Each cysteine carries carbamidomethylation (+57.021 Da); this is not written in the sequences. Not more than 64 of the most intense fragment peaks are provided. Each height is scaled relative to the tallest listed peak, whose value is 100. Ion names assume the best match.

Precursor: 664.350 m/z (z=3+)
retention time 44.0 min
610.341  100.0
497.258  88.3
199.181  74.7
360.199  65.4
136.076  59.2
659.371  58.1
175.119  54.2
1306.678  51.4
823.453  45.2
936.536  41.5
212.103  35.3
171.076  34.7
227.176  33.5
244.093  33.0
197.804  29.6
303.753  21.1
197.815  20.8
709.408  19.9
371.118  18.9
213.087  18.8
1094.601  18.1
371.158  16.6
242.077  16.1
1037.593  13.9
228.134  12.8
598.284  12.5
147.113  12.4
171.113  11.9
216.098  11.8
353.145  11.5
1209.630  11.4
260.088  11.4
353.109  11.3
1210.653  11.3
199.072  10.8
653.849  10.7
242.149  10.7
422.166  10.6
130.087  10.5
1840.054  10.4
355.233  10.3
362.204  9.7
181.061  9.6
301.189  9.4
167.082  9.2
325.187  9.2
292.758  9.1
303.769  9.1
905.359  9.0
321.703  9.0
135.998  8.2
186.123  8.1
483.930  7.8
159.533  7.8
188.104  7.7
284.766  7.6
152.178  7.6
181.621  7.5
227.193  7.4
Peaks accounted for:
175.119: y1 +R
360.199: y3 +GQ
497.258: y4 +H
610.341: y5 +I
709.408: y6 +V
823.453: y7 +N
936.536: y8 +L
1037.593: y9 +T
1094.601: y10 +G
1209.630: y11 +D
1306.678: y12 +P
653.849: y12 2+
227.176: b2 +LL
355.233: b3 +Q
199.181: a2
213.087: internal PD
216.098: internal SGA
228.134: internal LN
242.077: internal DSG-H2O
242.149: internal LQ
244.093: internal QD
260.088: internal DSG
371.158: internal PDGT
598.284: internal PDGTLN
Suggested sequence: LLQDSGAPDGTLNVIHGQR
Match confidence: 0.99
Modifications: none; Theoretical neutral mass: 1990.0232 Da; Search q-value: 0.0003; Protein: Methylmalonate-semialdehyde/malonate-semialdehyde dehydrogenase [acylating], mitochondrial (ALDH6A1, A0A3Q2KSA1); Location: 224-242; Protein's organism: Equus caballus; Neutral mass: 1990.028 Da; Order taken from the database: D4-A7, G17-Q18

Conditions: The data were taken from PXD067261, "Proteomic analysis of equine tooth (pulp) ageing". The origin of the sample is Equus caballus. Experimental condition: material: dental pulp of cheek tooth; extract: guanidine hydrochloride extract. The protein sample was treated with trypsin for digestion. Spectra from Q Exactive HF.